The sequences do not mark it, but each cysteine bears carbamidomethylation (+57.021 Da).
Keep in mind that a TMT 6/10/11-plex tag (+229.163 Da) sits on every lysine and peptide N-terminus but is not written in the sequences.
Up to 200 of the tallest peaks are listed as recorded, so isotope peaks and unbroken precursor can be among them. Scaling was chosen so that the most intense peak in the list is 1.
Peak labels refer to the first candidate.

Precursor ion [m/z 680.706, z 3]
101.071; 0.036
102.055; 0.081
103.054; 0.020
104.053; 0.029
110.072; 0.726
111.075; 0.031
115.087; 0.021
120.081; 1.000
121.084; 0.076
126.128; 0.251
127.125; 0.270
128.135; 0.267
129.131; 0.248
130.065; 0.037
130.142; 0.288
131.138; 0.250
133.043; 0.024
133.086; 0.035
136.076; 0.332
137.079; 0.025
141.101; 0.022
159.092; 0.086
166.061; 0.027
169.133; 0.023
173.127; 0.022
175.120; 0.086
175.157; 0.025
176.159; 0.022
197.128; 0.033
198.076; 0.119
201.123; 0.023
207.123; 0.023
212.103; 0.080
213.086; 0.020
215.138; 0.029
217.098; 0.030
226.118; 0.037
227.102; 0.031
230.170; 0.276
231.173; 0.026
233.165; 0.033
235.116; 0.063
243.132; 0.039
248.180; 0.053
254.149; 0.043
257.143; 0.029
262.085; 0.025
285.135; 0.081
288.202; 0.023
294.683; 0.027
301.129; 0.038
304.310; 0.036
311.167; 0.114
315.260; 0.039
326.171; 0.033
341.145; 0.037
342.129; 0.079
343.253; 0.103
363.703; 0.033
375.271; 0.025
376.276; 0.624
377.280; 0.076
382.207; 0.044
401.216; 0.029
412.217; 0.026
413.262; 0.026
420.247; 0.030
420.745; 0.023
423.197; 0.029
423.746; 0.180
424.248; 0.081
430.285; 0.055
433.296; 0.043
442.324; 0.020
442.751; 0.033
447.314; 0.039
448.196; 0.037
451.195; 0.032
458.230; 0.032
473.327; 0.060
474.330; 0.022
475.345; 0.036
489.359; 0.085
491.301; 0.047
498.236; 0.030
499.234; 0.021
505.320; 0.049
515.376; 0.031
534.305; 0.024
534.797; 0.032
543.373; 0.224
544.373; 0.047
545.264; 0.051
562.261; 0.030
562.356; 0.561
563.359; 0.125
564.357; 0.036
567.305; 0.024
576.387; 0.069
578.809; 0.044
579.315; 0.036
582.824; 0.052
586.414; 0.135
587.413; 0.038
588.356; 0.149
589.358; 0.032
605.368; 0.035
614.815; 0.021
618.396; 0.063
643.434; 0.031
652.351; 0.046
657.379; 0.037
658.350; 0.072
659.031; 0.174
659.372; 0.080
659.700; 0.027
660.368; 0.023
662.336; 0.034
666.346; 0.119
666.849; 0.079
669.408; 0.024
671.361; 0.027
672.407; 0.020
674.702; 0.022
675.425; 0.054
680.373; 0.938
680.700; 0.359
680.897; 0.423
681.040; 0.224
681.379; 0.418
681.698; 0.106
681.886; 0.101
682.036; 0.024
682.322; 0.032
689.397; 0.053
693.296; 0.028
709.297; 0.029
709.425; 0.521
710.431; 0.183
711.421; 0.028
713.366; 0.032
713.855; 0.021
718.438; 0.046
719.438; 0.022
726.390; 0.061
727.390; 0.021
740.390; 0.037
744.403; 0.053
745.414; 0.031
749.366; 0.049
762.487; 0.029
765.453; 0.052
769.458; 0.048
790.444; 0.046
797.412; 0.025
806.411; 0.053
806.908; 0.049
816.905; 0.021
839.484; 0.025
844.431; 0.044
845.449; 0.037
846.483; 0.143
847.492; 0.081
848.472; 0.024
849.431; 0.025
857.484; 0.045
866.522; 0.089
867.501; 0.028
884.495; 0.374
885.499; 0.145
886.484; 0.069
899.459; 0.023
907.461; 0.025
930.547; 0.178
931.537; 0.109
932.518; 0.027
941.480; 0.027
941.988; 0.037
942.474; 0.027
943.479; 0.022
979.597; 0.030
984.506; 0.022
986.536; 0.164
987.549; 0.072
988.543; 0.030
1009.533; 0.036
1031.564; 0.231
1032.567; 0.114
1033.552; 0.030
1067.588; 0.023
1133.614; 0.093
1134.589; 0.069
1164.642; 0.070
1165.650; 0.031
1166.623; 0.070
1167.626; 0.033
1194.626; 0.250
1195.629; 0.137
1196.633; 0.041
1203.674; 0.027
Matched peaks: E immonium 102.055, H immonium 110.072, H immonium M+1 111.075, F immonium 120.081, F immonium M+1 121.084, tag reporter 126.128, tag reporter 127.125, tag reporter 128.135, tag reporter 129.131, tag reporter 130.142, tag reporter 131.138, Y immonium 136.076, Y immonium M+1 137.079, W immonium 159.092, internal-SL-28 173.127, internal-SL 201.123, internal-PE 227.102, whole tag 230.170, whole tag M+1 231.173, internal-HF 285.135, internal-YH 301.129, a1 315.260, internal-PED 342.129, b1 343.253, y1 376.276, y1 M+1 377.280, y4^2+ 423.746, y4^2+ M+1 424.248, b2 430.285, internal-FYH 448.196, a3 515.376, b3 543.373, b3 M+1 544.373, y2 562.356, y2 M+1 563.359, y6^2+ 578.809, y6^2+ M+1 579.315, b9^2+ 666.346, b9^2+ M+1 666.849, p-18^3+ 674.702, y3 709.425, y3 M+1 710.431, y9^2+ 749.366, b5 769.458, y4 846.483, y4 M+1 847.492, y11^2+ 849.431, b6 884.495, b6 M+1 885.499, b7 1031.564, b7 M+1 1032.567, b8 1194.626, b8 M+1 1195.629, b8 M+2 1196.633
Putative peptide: LSLPEDFYHFWK, confident
Modifications: only the fixed ones; Formula: C95[13C]8H144N18[15N]2O23; Explained intensity: 52%; Order not fixed by the main ion series: P4-E5

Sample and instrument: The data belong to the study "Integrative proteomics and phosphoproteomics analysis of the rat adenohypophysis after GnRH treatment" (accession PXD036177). The biological material was derived from Rattus norvegicus. Sample conditions: material: adenohypophysis; multiplexed conditions: negative control and GnRH (gonadorelin) treated. Proteins were proteolysed with trypsin. Mass spectrometer: Q Exactive HF. Fragmentation method: HCD.